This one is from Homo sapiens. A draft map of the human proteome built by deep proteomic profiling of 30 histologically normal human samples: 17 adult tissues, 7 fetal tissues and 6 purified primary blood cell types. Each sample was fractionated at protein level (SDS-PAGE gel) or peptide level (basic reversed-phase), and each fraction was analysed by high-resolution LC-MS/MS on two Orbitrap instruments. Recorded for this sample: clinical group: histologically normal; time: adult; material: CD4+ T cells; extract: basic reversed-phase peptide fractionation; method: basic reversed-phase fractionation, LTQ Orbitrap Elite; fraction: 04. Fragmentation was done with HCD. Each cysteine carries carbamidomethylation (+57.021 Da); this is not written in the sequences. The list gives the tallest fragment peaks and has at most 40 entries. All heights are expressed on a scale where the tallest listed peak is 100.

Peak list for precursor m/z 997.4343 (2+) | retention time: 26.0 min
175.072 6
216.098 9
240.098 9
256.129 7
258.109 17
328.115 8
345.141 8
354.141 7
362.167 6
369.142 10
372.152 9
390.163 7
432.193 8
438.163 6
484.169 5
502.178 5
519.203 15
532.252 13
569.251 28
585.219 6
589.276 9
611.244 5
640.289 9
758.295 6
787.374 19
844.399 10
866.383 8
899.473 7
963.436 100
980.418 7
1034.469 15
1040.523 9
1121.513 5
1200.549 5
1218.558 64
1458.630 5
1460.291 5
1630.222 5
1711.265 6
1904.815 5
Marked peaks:
* 432.193 = y4
* 569.251 = y5
* 640.289 = y6
* 866.383 = y8
* 963.436 = y9
* 1034.469 = y10
* 1121.513 = y11
* 1218.558 = y12
* 175.072 = b2
* 390.163 = b4
* 519.203 = b5
* 1200.549 = y12-H2O
* 1458.630 = y14-NH3
* 372.152 = b4-H2O
* 502.178 = b5-NH3
* 758.295 = b7-H2O
* 362.167 = a4
* 216.098 = internal-SQ
* 240.098 = internal-QE-H2O
* 256.129 = internal-PSA
* 258.109 = internal-QE
* 345.141 = internal-SQE
* 532.252 = internal-PPEAH
* 589.276 = internal-PPEAHG
Peptide call: SSSQEQEPSAPPEAHGPVC
Posterior probability: 0.99
Competing matches: none
Modifications: only the fixed ones; Calculated mass: 1992.8483 Da; Precursor error: +2.9 ppm; Matched intensity: 76%; From protein: Tectonin beta-propeller repeat-containing protein 1 (TECPR1, Q7Z6L1); Protein's organism: Homo sapiens; Order not shown by the fragments: S3-Q4, Q6-E7, P12-E13, G16-C19